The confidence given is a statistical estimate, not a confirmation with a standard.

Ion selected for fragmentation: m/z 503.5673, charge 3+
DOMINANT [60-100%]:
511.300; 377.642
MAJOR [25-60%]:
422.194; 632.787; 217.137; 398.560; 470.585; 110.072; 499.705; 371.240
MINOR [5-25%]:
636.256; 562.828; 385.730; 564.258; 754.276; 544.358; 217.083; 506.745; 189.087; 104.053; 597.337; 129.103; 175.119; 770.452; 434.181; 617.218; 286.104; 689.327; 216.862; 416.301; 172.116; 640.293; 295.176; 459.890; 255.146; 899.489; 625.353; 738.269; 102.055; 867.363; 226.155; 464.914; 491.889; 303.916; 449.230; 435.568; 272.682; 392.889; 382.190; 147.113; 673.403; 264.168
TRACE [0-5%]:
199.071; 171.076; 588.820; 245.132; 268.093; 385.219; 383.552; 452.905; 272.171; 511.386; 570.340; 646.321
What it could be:
1) MLHDN(+0.98)RDDPAAPR [near certain]
Calculated mass: 1507.6838 Da; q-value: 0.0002; Neutral mass: 1507.680 Da
Identified fragments: y5 = 511.300, y11^3 = 422.194, y11^2 = 632.787, a2 = 217.137, imm. H = 110.072, b8^2 = 499.705, y10^2 = 564.258, y9^2 = 506.745, imm. M = 104.053, y1 = 175.119, y12^2 = 689.327, y12^3 = 459.890, y2-NH3 = 255.146, y8^2 = 449.230, b3 = 382.190, b2 = 245.132, y2 = 272.171

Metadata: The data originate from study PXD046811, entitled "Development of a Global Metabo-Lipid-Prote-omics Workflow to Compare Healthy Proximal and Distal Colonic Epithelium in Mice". Sample organism: Mus musculus. The sample: genotype: wild type; health: healthy. Enzyme: trypsin. Run on Q Exactive HF-X, fragmented with HCD.